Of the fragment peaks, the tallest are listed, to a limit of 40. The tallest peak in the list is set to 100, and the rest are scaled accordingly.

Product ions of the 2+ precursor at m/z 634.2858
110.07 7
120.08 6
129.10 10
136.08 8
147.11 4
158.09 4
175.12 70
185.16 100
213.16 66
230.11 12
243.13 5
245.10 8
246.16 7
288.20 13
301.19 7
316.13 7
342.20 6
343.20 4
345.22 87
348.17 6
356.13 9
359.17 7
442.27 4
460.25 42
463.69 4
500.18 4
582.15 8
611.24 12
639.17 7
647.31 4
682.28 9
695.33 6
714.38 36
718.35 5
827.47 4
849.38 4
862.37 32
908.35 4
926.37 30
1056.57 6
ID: VIEPM[Oxidation]AC[Trioxidation]DGLR
Match confidence: likely
Lower-ranked matches: VIEP[Oxidation]MAC[Trioxidation]DGLR [long shot]
From protein: Plasma membrane calcium-transporting ATPase 2 (Atp2b2, Q9R0K7); Taxon: Mus musculus; Neutral mass: 1266.557 Da
Explained peaks (best match): 175.12 -> y(1) +R; 288.20 -> y(2) +L; 345.22 -> y(3) +G; 460.25 -> y(4) +D; 611.24 -> y(5) +C[Trioxidation]; 682.28 -> y(6) +A; 926.37 -> y(8) +PM[Oxidation]; 463.69 -> y(8)^2; 213.16 -> b(2) +VI; 342.20 -> b(3) +E; 158.09 -> y(1)-NH3; 862.37 -> y(8)-CH4SO; 908.35 -> y(8)-H2O; 185.16 -> a(2); 243.13 -> internal IE; 245.10 -> internal PM[Oxidation]; 316.13 -> internal PM[Oxidation]A; 582.15 -> internal PM[Oxidation]AC[Trioxidation]D; 639.17 -> internal PM[Oxidation]AC[Trioxidation]DG

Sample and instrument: The origin of the sample is Mus musculus. Label-free quantitative proteomics of integral membrane fractions from brain and other organs of adult wild-type mice, used to compare the abundance of calcium transport systems (PMCA, NCX, SERCA) across tissues. There is one run per tissue. Sample details: genotype: wild type; material: forebrain; extract: integral membrane fraction (carbonate-extracted); time: adult. Protease: trypsin.